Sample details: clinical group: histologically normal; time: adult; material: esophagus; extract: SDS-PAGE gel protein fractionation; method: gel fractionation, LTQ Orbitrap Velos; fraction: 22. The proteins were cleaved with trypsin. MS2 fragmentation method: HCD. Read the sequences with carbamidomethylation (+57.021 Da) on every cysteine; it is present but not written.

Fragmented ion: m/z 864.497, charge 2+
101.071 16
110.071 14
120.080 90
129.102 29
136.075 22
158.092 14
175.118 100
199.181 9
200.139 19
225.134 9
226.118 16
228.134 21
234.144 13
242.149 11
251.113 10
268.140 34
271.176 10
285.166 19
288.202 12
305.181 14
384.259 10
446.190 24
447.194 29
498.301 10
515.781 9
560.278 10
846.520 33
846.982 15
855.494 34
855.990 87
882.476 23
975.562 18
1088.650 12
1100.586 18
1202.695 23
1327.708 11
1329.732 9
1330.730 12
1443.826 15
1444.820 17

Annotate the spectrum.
[(175.118, "y1"), (120.080, "immonium F"), (855.990, "precursor-NH3²⁺"), (855.494, "precursor-H2O²⁺"), (268.140, "b2-NH3"), (846.520, "y7"), (882.476, "b7"), (1202.695, "y10"), (228.134, "NL internal"), (200.139, "NL-CO internal"), (285.166, "b2"), (975.562, "y8"), (1100.586, "b9"), (1444.820, "y12 M+1"), (101.071, "a1"), (1443.826, "y12"), (158.092, "y1-NH3"), (288.202, "y2"), (1330.730, "y11"), (1088.650, "y9"), (1327.708, "b11"), (242.149, "LQ internal"), (498.301, "y4-NH3"), (271.176, "y2-NH3"), (384.259, "y3-NH3")]

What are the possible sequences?
- QRLQNLEFALNLLR: 0.99

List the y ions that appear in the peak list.
y1, y2, y7, y8, y9, y10, y11 and y12.

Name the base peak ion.
m/z 175.118 is labelled y1, which refers to the last residue (R), charge 1+.